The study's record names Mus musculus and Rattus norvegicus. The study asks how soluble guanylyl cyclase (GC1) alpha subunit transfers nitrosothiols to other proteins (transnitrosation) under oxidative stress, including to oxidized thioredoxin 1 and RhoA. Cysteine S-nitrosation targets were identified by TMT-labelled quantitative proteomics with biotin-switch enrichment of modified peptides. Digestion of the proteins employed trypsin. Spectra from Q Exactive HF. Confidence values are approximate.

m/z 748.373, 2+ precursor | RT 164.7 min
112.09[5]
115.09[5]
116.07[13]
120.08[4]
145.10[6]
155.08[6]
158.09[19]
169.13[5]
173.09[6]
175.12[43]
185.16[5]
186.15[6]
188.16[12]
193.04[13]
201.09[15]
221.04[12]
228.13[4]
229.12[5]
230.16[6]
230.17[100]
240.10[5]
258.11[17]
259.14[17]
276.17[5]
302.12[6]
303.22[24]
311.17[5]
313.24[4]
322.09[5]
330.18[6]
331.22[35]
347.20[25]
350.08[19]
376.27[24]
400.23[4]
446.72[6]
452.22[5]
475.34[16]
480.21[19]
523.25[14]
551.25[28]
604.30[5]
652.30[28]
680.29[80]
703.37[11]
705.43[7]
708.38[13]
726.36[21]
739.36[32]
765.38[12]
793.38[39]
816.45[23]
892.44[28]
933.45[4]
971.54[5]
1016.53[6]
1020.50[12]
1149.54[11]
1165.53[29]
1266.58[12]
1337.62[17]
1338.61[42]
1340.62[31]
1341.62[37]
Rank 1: [TMT6plex]-TC[Methylthio]AELVQEATR
Posterior probability: 0.99
Modifications: a TMT 6/10/11-plex tag on the N-terminus and methylthio (MMTS) blocking on C2; Elemental formula: C58[13C]4H107N16[15N]O21S2; Calculated mass: 1494.7373 Da; Backbone bonds with an ion: 10 of 10
Identified fragments:
* 175.12 = y1
* 276.17 = y2
* 347.20 = y3
* 604.30 = y5
* 703.37 = y6
* 816.45 = y7
* 1016.53 = y9
* 1165.53 = y10
* 331.22 = b1
* 480.21 = b2
* 551.25 = b3
* 680.29 = b4
* 793.38 = b5
* 892.44 = b6
* 1020.50 = b7
* 1149.54 = b8
* 158.09 = y1-NH3
* 259.14 = y2-NH3
* 330.18 = y3-NH3
* 303.22 = a1
* 452.22 = a2
* 523.25 = a3
* 652.30 = a4
* 765.38 = a5
* 739.36 = p-H2O^2
* 145.10 = int. AT-CO
* 155.08 = int. AT-H2O
* 173.09 = int. AT
* 193.04 = int. C[Methylthio]A-CO
* 201.09 = int. AE
* 221.04 = int. C[Methylthio]A
* 228.13 = int. VQ
* 240.10 = int. QE-H2O
* 258.11 = int. QE
* 350.08 = int. C[Methylthio]AE
* 112.09 = R-NH3 immonium
* 230.17 = tag ion